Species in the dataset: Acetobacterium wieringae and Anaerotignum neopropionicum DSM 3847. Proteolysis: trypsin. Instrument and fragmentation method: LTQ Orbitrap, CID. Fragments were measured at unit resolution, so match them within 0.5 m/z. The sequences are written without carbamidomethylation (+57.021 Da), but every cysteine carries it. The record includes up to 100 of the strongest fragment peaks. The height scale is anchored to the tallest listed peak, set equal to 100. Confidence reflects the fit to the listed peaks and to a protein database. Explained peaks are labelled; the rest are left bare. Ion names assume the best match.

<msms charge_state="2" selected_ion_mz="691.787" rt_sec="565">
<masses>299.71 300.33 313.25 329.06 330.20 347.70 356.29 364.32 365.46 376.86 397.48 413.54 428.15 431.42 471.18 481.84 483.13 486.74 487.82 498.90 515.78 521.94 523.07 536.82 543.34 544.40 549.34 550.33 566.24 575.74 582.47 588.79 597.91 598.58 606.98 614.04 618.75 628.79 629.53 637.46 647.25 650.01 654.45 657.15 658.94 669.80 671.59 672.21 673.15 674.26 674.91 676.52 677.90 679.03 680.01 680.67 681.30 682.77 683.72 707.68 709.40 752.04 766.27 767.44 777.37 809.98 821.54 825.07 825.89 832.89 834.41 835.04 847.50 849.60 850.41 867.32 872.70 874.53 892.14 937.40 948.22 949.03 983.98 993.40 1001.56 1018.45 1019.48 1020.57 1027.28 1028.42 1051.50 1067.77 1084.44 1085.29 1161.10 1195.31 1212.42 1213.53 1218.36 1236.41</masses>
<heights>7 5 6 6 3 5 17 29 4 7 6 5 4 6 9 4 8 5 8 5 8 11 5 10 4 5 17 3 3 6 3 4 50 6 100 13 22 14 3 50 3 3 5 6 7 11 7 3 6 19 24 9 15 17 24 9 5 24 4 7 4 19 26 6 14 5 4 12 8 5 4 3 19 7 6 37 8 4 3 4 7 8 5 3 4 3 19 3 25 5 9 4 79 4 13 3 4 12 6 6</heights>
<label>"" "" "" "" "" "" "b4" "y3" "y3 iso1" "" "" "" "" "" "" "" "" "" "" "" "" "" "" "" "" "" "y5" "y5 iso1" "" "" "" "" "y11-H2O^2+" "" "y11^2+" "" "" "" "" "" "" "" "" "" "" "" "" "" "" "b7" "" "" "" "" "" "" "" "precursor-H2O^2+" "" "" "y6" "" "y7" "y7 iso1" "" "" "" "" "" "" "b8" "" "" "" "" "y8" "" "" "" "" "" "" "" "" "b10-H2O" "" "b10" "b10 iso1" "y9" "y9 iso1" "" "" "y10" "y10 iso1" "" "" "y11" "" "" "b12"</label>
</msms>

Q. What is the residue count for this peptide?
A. It has 13 residues.

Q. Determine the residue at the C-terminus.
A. Lysine, symbol K.

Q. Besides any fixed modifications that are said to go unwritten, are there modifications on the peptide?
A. Nope.

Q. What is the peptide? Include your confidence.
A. AVQGCTGCNACGK (confidence 0.99)

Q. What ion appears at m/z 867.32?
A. The peak at m/z 867.32 is assigned to y8, which represents the last 8 residues (TGCNACGK), charge 1+.

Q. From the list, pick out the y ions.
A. y3, y5, y6, y7, y8, y9, y10 and y11.